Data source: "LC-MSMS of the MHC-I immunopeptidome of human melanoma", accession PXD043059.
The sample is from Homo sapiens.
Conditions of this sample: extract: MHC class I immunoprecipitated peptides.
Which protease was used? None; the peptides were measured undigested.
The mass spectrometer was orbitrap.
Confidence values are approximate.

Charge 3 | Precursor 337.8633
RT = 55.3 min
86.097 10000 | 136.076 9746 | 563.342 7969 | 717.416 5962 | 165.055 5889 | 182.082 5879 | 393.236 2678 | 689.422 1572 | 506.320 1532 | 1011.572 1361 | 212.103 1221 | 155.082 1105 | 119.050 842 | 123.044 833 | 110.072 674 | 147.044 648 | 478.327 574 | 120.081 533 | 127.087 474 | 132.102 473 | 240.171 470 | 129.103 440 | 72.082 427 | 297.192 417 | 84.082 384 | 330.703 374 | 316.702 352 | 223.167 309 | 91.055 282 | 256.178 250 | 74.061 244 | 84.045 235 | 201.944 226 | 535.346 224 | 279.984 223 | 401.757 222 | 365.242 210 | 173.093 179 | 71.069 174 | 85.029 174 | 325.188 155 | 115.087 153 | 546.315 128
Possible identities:
- RVHLGPGLY (confidence 99%)
Explained intensity: 80%
Backbone bonds with an ion: 7 of 8
Organism: Homo sapiens
Explained peaks:
m/z 72.082: immonium V
m/z 86.097: immonium L/I
m/z 110.072: immonium H
m/z 120.081: b2-NH3^2
m/z 127.087: GP-CO internal
m/z 136.076: immonium Y
m/z 155.082: GP internal
m/z 182.082: y1
m/z 212.103: GPG internal
m/z 256.178: b2
m/z 325.188: LGPG internal
m/z 330.703: b6^2
m/z 365.242: a3
m/z 393.236: b3
m/z 478.327: a4
m/z 506.320: b4
m/z 535.346: a5
m/z 546.315: b5-NH3
m/z 563.342: b5
m/z 689.422: a7
m/z 717.416: b7
m/z 1011.572: precursor